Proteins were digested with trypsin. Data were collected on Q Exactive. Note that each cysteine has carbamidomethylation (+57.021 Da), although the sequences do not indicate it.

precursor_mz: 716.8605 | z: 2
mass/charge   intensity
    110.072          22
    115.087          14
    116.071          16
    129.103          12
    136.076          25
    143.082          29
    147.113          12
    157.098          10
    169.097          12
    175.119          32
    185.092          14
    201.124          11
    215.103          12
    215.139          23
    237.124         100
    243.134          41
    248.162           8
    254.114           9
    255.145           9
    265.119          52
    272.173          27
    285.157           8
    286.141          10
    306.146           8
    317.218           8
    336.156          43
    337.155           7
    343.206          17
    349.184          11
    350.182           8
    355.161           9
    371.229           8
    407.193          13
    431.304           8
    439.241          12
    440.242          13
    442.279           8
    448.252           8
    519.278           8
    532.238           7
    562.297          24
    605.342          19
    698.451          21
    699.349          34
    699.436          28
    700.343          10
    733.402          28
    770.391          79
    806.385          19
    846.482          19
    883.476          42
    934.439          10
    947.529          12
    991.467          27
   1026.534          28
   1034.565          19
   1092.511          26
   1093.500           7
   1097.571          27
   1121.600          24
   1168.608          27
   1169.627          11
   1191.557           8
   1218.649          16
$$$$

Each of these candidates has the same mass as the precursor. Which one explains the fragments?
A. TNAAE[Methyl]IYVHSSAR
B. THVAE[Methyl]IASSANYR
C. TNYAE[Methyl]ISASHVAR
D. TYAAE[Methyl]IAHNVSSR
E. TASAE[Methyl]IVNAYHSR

D.

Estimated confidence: 0.90
Labelled peaks:
immonium H	110.072
internal-AA-CO	115.087
immonium Y	136.076
internal-AA	143.082
y1	175.119
internal-AE[Methyl]	215.103
a2	237.124
b2	265.119
internal-AAE[Methyl]	286.141
internal-YAA	306.146
b3	336.156
y3	349.184
y6 2+	350.182
b4	407.193
y4	448.252
b5-H2O	532.238
y5	562.297
y6	699.349
y7	770.391
y8	883.476
y9	1026.534
y10	1097.571
y11	1168.608